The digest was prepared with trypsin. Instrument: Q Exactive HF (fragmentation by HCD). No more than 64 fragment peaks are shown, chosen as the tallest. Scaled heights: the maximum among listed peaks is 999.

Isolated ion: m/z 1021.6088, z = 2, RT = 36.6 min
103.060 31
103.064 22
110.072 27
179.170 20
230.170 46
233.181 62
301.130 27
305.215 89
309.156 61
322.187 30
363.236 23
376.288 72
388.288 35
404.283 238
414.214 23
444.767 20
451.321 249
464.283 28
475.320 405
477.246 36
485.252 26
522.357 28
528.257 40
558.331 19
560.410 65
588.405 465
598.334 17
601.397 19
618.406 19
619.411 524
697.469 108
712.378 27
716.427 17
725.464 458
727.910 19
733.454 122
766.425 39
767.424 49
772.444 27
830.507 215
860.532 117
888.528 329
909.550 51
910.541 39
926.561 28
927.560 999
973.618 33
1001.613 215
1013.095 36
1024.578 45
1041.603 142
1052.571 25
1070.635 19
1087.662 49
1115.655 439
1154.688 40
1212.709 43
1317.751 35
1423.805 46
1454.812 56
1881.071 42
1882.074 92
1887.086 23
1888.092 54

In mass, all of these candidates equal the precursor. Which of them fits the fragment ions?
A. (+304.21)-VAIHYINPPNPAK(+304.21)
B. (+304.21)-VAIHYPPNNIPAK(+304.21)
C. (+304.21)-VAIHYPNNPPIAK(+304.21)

A, namely (+304.21)-VAIHYINPPNPAK(+304.21).

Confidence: very strong
Identified fragments: immonium H = 110.072, int. HY = 301.130, whole tag = 305.215, int. NPP = 309.156, int. AIH = 322.187, a1 = 376.288, b1 = 404.283, int. IHY = 414.214, y1 = 451.321, y6 2+ = 464.283, b2 = 475.320, int. PPNPA = 477.246, int. AIHY = 485.252, y2 = 522.357, int. HYIN = 528.257, b7 2+ = 558.331, a3 = 560.410, b3 = 588.405, y3-H2O = 601.397, y3 = 619.411, a4 = 697.469, y4-NH3 = 716.427, b4 = 725.464, y10 2+ = 727.910, y4 = 733.454, y5 = 830.507, a5 = 860.532, b5 = 888.528, y6-NH3 = 910.541, y6 = 927.560, a6 = 973.618, b6 = 1001.613, precursor-NH3 2+ = 1013.095, y7-NH3 = 1024.578, y7 = 1041.603, a7 = 1087.662, b7 = 1115.655, y8 = 1154.688, b8 = 1212.709, y9 = 1317.751, b10 = 1423.805, y10 = 1454.812